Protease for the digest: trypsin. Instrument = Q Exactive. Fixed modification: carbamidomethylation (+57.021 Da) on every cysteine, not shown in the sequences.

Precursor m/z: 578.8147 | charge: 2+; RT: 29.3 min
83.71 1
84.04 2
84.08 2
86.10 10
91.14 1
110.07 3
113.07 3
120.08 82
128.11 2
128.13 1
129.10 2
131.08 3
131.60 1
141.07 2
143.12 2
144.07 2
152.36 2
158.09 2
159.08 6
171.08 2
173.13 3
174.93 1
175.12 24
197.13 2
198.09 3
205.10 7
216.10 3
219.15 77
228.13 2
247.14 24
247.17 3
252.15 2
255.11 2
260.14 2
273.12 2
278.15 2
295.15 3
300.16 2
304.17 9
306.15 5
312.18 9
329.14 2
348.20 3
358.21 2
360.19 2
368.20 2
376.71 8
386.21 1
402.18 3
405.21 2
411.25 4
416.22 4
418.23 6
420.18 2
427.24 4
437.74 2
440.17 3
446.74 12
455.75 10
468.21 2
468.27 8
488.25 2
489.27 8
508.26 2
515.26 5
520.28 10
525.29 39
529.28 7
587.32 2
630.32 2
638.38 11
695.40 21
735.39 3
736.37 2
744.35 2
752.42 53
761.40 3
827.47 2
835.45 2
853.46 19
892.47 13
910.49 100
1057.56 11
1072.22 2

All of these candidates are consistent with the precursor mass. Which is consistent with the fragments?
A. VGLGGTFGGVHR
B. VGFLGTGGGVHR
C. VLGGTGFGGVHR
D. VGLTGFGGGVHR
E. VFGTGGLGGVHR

VFGTGGLGGVHR, labeled E.

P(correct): 99%
Peak assignments: y10 = 910.49 | imm. F = 120.08 | a2 = 219.15 | y8 = 752.42 | y5 = 525.29 | b2 = 247.14 | y1 = 175.12 | y7 = 695.40 | y9 = 853.46 | y10-H2O = 892.47 | y10-H2O++ = 446.74 | y11 = 1057.56 | y6 = 638.38 | imm. L/I = 86.10 | y11-H2O++ = 520.28 | y10++ = 455.75 | b3 = 304.17 | y2 = 312.18 | y8++ = 376.71 | y4 = 468.27 | internal FG = 205.10 | y11++ = 529.28 | internal GT = 159.08 | y9-H2O++ = 418.23 | internal FGT = 306.15 | y3 = 411.25 | y9++ = 427.24 | internal GTG-H2O = 198.09 | y8-NH3 = 735.39 | y7++ = 348.20 | internal GTG = 216.10 | y2-NH3 = 295.15 | imm. H = 110.07 | internal GT-CO = 131.08 | internal GTGG = 273.12 | y5-NH3 = 508.26 | y9-H2O = 835.45 | internal GT-H2O = 141.07 | y8-NH3++ = 368.20 | y1-NH3 = 158.09 | b4 = 405.21 | internal GGL = 228.13